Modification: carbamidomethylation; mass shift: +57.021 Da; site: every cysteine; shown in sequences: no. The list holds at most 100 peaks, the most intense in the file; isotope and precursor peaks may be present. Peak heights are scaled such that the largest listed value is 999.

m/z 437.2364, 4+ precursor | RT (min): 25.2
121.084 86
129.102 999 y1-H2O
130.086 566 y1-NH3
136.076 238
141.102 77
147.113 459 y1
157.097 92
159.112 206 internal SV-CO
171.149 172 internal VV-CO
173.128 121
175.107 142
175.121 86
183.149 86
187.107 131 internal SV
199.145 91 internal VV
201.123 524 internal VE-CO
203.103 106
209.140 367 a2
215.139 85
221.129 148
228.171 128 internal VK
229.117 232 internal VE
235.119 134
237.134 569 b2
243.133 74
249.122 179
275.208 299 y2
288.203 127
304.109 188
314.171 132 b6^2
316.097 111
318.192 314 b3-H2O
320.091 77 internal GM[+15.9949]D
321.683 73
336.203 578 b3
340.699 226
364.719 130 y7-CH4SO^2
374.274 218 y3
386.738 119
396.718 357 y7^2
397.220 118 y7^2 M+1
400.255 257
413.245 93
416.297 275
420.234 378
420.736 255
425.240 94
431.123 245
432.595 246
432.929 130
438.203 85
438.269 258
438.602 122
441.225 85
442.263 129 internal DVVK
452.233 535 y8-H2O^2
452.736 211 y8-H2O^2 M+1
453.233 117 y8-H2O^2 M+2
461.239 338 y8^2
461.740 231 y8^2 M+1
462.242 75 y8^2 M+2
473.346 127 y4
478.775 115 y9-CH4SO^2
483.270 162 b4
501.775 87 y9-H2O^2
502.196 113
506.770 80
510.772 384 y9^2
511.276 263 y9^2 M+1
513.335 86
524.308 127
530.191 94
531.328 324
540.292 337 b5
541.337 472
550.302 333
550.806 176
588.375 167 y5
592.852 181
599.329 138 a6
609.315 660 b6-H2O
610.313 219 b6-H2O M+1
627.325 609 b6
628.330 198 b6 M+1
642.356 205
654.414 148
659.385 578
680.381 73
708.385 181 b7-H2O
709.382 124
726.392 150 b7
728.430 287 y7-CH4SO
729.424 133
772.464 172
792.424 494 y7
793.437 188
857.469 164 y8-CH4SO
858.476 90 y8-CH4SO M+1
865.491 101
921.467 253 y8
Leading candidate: HVVFGSVVEGM[+15.9949]DVVKK
Confidence in the match: 99%
Modifications: oxidation on M11 | Molecular formula: C78H128N20O23S | Mass error: -1.0 ppm | Matched intensity: 61% | Bonds covered: 13 of 15 | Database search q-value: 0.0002 | Protein: Peptidyl-prolyl cis-trans isomerase (PMEA_00013129, A0AAU9WX98) | Neutral mass: 1744.916 Da | Order not fixed by the main ion series: H1-V2, G10-M11

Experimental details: The material is from Pocillopora acuta. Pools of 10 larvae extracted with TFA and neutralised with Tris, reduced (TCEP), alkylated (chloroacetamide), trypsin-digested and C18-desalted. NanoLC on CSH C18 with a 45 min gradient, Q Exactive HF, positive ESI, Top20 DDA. Sample conditions: material: whole larvae (pool of 10); time: stage 4 settler. Proteins were digested with trypsin. The fragmentation method was HCD, and the measurements were made on Q Exactive HF.